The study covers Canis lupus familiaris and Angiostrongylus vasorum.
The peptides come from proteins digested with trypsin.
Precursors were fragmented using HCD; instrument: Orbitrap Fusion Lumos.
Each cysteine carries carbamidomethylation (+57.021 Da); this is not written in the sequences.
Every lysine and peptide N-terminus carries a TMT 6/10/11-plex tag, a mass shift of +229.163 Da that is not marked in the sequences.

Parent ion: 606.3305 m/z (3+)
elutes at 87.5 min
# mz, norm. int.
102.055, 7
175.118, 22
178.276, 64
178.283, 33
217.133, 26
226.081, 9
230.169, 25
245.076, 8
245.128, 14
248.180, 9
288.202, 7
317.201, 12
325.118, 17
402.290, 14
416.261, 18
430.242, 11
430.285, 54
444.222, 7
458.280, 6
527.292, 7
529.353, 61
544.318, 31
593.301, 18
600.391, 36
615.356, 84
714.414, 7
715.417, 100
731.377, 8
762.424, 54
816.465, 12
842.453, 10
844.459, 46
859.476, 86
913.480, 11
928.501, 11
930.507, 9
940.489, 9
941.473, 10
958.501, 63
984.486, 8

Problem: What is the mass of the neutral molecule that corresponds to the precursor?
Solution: Taking the proton mass 1.00728 off the m/z and then multiplying by 3 gives 1815.970 Da.

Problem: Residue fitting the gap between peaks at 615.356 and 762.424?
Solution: The gap is 147.068, which matches phenylalanine (F), residue mass 147.068.

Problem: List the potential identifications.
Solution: {"SLVADENPFAQGALR": "99%"}

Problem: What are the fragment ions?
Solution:
imm. E 102.055
y1 175.118
internal PF-CO 217.133
cleaved tag 230.169
internal DE 245.076
internal PF 245.128
y2 288.202
b1 317.201
a2 402.290
y4 416.261
y8²⁺ 430.242
b2 430.285
internal PFAQ 444.222
y5-NH3 527.292
b3 529.353
y5 544.318
b4 600.391
y6 615.356
b5 715.417
y7 762.424
a6 816.465
y8-NH3 842.453
b6 844.459
y8 859.476
a7 930.507
b7-H2O 940.489
b7-NH3 941.473
b7 958.501

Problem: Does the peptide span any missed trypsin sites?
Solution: The peptide contains none.

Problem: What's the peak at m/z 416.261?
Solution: The peak at m/z 416.261 is y4: the last 4 residues (GALR), charge 1+.